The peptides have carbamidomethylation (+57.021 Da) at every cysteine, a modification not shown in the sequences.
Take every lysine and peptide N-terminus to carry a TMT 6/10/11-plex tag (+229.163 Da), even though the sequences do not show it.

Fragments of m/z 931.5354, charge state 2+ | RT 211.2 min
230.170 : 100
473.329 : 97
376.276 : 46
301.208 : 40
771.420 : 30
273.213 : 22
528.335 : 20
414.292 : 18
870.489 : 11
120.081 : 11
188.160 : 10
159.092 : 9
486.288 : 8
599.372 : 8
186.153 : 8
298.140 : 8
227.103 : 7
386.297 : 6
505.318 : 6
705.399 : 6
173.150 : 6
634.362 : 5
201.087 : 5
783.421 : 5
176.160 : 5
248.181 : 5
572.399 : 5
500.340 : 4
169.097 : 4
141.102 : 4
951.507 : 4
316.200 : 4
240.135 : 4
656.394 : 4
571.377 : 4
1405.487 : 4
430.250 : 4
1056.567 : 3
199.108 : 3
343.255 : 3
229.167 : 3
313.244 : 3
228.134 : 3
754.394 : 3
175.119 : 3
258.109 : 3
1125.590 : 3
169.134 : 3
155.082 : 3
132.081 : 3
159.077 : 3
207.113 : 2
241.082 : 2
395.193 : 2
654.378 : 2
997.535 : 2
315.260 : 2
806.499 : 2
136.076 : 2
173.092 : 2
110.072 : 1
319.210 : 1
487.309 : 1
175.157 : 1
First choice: ALNAGDVWSFVPK
How sure: 99%
PTMs: only the fixed ones
Chemical formula: C82[13C]8H138N18[15N]2O22
Calculated mass: 1861.0504 Da
Mass error: +3.2 ppm
Bonds covered: 11 of 12
Neutral mass: 1861.056 Da
Specificity: one end was not made by the enzyme
Residues whose order the peaks leave open: S9-F10
Fragment ions:
tag ion 230.170
y2 473.329
y1 376.276
b1 301.208
b6 771.420
a1 273.213
b3 528.335
b2 414.292
b7 870.489
immonium F 120.081
immonium W 159.092
b4 599.372
a2 386.297
y3 572.399
a3 500.340
b5 656.394
a4 571.377
b8 1056.567
int. LN 228.134
b6-NH3 754.394
b9-H2O 1125.590
y5 806.499

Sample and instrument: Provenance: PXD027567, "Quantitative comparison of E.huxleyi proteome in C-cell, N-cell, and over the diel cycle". The sample material stems from Emiliania huxleyi. Peptides were produced with trypsin as the protease. Fragment spectra were generated by HCD and measured on Q Exactive HF.